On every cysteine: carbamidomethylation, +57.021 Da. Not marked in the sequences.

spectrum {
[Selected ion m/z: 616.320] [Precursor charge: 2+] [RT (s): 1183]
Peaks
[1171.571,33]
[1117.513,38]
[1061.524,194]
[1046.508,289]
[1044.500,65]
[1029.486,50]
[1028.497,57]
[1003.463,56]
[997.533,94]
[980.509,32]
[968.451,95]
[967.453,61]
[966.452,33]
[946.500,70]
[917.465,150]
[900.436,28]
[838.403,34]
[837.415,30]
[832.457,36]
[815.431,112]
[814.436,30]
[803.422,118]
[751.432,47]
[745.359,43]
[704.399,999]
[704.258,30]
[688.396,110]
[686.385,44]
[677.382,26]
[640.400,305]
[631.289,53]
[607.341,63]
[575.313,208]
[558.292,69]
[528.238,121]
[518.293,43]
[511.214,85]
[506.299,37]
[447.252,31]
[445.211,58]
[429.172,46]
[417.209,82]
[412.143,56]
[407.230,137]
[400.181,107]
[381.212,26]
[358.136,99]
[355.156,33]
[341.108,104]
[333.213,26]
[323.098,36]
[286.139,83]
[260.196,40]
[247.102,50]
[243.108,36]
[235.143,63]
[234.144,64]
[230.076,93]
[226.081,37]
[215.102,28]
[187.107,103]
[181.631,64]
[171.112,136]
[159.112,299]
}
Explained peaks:
- 260.196: y2
- 407.230: y3
- 506.299: y4
- 607.341: y5
- 704.399: y6
- 832.457: y7
- 946.500: y8
- 1061.524: y9
- 171.112: b2
- 286.139: b3
- 400.181: b4
- 528.238: b5
- 640.400: y6-CH4SO
- 686.385: y6-H2O
- 815.431: y7-NH3
- 997.533: y9-CH4SO
- 1044.500: y9-NH3
- 511.214: b5-NH3
- 358.136: int DNQ
- 445.211: int PTVM[+15.9949]
- 558.292: int PTVM[+15.9949]I
Assignment: AVDNQPTVM[+15.9949]IK (confidence 0.99)
Theoretical neutral mass: 1230.6278 Da
Matched intensity: 50%
Bonds covered: 8 of 10
From protein: Endoplasmic reticulum chaperone BiP (KAR2, P16474)
Location: 474-484
Taxon: Saccharomyces cerevisiae
Neutral mass: 1230.625 Da

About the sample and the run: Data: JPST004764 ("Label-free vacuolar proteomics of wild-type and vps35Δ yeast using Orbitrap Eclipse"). The biological material was derived from Saccharomyces cerevisiae. Conditions of this sample: strain: BY4741; material: isolated vacuoles; genotype: vps35 deletion; time: stationary phase. The proteins had been digested by trypsin. Spectra were acquired by HCD fragmentation; the instrument was Orbitrap Eclipse.